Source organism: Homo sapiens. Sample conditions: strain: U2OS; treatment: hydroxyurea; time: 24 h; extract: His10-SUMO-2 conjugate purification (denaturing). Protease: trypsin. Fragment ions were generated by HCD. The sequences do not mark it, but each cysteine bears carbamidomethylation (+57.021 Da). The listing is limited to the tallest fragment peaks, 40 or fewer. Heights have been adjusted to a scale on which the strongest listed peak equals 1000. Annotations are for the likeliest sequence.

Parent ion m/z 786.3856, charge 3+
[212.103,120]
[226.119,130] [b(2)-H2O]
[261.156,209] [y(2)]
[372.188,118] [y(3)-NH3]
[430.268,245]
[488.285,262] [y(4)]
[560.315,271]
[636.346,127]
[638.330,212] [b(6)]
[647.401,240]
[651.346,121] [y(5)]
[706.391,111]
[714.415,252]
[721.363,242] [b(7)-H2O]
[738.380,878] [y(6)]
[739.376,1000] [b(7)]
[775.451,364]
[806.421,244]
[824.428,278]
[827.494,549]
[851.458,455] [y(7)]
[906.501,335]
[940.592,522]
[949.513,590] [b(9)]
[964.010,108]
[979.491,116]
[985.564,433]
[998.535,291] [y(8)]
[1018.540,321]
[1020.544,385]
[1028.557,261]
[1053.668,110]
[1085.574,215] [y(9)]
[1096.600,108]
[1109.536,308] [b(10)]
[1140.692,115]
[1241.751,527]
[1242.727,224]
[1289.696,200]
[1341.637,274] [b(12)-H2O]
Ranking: {"[Carbamyl]-LSGSHLTPLCYSFISYVQNK": "probable"}
PTMs: carbamylation on the N-terminus | Elemental formula: C106H161N27O32S | Calculated mass: 2356.1522 Da | From protein: Fanconi anemia group I protein (FANCI, Q9NVI1) | Residues: 1200-1219